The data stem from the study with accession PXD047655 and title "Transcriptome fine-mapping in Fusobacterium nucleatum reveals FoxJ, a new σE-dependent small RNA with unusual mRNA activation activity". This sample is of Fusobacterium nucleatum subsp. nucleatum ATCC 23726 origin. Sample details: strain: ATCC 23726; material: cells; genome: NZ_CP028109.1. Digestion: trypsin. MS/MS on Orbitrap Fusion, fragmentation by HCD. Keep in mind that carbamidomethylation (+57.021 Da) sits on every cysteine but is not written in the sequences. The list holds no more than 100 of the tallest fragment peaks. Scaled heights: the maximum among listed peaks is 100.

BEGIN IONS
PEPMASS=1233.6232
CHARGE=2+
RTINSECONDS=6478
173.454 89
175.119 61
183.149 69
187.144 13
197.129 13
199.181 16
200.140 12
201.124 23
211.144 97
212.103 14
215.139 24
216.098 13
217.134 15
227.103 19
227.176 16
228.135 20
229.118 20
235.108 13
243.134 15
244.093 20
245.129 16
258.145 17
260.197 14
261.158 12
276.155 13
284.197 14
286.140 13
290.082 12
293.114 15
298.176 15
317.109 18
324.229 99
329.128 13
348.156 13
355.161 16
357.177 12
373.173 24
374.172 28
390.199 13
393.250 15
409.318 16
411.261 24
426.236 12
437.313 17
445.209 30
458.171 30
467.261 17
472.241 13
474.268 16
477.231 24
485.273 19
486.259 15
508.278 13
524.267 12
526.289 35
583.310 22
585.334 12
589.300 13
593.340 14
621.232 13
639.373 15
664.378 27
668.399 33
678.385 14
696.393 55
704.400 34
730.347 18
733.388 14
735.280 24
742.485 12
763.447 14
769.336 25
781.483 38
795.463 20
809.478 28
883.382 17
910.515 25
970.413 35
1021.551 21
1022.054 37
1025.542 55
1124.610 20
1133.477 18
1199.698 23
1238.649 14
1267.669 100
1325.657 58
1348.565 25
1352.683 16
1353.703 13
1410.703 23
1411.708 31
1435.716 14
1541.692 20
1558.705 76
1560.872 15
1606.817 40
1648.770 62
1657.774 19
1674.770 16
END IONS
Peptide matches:
* LPLLSDGIVPISQYSNYESNEK | near certain, 99%
Modified residues: none | Theoretical neutral mass: 2465.2326 Da | Matched intensity: 37% | Cleavages seen: 15 of 21 | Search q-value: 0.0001 | Measured neutral mass: 2465.232 Da
Fragment assignments:
y2 276.16
y3 390.20
y4 477.23
y6 769.34
y7 883.38
y8 970.41
y9 1133.48
y11 1348.57
y13 1558.71
y14 1657.77
b2 211.14
b3 324.23
b4 437.31
b6 639.37
b7 696.39
b8 809.48
y2-H2O 258.15
y3-NH3 373.17
b7-H2O 678.39
a2 183.15
a4 409.32
a7 668.40
a8 781.48
int(DGI) 286.14
int(PIS) 298.18
int(PLLS) 411.26
int(PISQ) 426.24
int(PLLSD) 526.29
int(PLLSDG) 583.31
int(PISQY) 589.30